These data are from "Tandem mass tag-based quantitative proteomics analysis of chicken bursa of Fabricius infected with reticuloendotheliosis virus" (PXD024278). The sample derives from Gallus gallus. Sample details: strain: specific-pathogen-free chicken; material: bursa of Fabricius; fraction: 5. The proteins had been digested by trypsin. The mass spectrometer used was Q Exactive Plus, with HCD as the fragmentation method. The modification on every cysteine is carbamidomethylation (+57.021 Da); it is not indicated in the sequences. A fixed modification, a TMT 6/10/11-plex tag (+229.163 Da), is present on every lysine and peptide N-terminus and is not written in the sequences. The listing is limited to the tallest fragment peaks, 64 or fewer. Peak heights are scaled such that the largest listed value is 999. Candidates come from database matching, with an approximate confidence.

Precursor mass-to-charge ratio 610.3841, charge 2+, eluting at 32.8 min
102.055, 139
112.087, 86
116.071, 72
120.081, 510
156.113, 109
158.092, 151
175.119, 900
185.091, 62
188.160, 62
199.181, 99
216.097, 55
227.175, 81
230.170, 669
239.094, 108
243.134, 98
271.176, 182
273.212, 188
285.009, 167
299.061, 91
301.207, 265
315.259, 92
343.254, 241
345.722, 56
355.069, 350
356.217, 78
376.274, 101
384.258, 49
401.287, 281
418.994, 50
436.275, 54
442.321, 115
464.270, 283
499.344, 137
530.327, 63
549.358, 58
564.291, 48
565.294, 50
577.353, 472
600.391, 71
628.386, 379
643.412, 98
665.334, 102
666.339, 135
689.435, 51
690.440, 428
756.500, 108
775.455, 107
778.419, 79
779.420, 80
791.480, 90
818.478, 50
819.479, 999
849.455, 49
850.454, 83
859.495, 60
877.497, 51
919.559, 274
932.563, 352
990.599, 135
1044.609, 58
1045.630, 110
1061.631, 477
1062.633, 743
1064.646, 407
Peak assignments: 175.119 is y1, 401.287 is y3, 530.327 is y4, 643.412 is y5, 756.500 is y6, 919.559 is y7, 301.207 is b1, 464.270 is b2, 577.353 is b3, 690.440 is b4, 819.479 is b5, 932.563 is b6, 158.092 is y1-17, 271.176 is y2-17, 384.258 is y3-17, 273.212 is a1, 436.275 is a2, 549.358 is a3, 791.480 is a5, 199.181 is internal LL-28, 227.175 is internal LL, 243.134 is internal LE, 356.217 is internal LLE, 102.055 is immonium E, 112.087 is immonium R-17, 230.170 is tag ion
Peptide: AYLLELIR 99%
PTMs: only the fixed ones
Chemical formula: C55[13C]4H99N12[15N]O14
Calculated mass: 1218.7539 Da
Species: Gallus gallus
Order taken from the database: none